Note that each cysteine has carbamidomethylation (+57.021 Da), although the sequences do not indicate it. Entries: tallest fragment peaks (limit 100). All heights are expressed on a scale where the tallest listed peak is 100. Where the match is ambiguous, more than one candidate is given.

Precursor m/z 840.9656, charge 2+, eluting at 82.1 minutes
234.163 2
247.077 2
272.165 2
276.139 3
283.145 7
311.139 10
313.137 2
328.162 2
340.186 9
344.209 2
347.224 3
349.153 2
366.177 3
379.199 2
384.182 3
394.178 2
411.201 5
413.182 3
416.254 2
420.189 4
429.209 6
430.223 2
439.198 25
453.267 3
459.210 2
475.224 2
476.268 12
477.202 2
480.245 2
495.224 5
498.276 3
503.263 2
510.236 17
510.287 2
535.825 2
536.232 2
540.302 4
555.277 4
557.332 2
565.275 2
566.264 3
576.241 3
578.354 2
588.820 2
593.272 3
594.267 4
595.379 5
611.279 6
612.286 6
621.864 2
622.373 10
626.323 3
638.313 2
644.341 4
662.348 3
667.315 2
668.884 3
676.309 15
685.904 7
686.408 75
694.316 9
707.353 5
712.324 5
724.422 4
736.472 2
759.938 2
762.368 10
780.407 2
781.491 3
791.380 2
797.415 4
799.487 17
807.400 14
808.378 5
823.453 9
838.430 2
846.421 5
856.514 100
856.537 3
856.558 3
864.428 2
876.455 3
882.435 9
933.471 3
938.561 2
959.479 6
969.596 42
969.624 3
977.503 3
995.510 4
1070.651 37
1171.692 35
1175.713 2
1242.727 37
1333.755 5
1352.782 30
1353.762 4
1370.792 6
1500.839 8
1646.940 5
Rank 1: YFQATTLGLPLEISK
Match confidence: 99%
Alternative assignments: nothing close
Modified residues: none; Formula: C79H125N17O23; Error: +1.9 ppm; Explained intensity: 72%; Bond coverage: 10 of 14
Peak labels:
a2 283.145
b2 311.139
internal PLE 340.186
y3 347.224
a3 411.201
b3 439.198
internal LPLE 453.267
y4 476.268
b4 510.236
y10 2+ 535.825
internal PLEIS 540.302
b5-H2O 593.272
b5-NH3 594.267
b5 611.279
y12 2+ 621.864
y13 2+ 685.904
y6 686.408
b6-H2O 694.316
b6 712.324
y7-H2O 781.491
y7 799.487
b7-H2O 807.400
b7-NH3 808.378
y8 856.514
b8-H2O 864.428
b8 882.435
y9 969.596
b9-H2O 977.503
b9 995.510
y10 1070.651
y11 1171.692
y12 1242.727
y13-H2O 1352.782
y13-NH3 1353.762
y13 1370.792
y14-NH3 1500.839

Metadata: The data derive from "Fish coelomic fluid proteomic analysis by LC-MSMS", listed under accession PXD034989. Protein cleavage by trypsin. Instrument: timsTOF Pro.